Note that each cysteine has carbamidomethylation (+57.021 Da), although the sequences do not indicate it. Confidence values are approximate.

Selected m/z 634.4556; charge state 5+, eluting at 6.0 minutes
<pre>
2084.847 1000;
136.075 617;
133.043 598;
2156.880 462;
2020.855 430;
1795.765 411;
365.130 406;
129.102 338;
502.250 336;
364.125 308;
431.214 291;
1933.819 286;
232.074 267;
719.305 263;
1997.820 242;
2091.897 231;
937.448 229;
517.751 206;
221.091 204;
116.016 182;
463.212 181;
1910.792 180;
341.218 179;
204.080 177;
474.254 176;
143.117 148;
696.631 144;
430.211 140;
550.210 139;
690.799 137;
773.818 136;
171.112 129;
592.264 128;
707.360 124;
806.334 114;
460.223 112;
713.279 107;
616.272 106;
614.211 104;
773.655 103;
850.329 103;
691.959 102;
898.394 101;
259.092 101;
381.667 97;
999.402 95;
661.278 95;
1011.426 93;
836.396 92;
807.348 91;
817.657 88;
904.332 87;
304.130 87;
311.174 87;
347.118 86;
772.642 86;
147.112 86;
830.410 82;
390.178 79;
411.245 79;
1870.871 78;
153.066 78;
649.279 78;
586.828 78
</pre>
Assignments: 147.11 is y1 +K, 614.21 is y4 +CCM(+15.99), 713.28 is y5 +V, 850.33 is y6 +H, 690.80 is y10²⁺, 1795.77 is y14, 898.39 is y14²⁺, 1910.79 is y15 +D, 1997.82 is y16 +S, 999.40 is y16²⁺, 2084.85 is y17 +S, 719.31 is y18³⁺ +A, 772.64 is y19³⁺ +C, 806.33 is y20³⁺ +T, 221.09 is b2 +YG, 463.21 is b4 +LE, 592.26 is b5 +E, 773.66 is b20³⁺, 129.10 is y1-H2O, 390.18 is y3-CH4SO, 550.21 is y4-CH4SO, 649.28 is y5-CH4SO, 1933.82 is y16-CH4SO, 2020.86 is y17-CH4SO, 2091.90 is y18-CH4SO, 347.12 is internal-SSDG, 133.04 is immonium C(cam), 136.08 is immonium Y
Possible identities:
  YGLEECTCASSDGKDDKELCHVCCM(+15.99)K - confident
Mods: oxidation on M25
Intensity explained: 53%
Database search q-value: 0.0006
Observed mass: 3167.242 Da
Stretches of unproven order: Y1-G2, L3-E4, G13-D16, K17-C20, C23-M25

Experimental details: Cleaved with trypsin. Mass spectrometer: Orbitrap Fusion Lumos.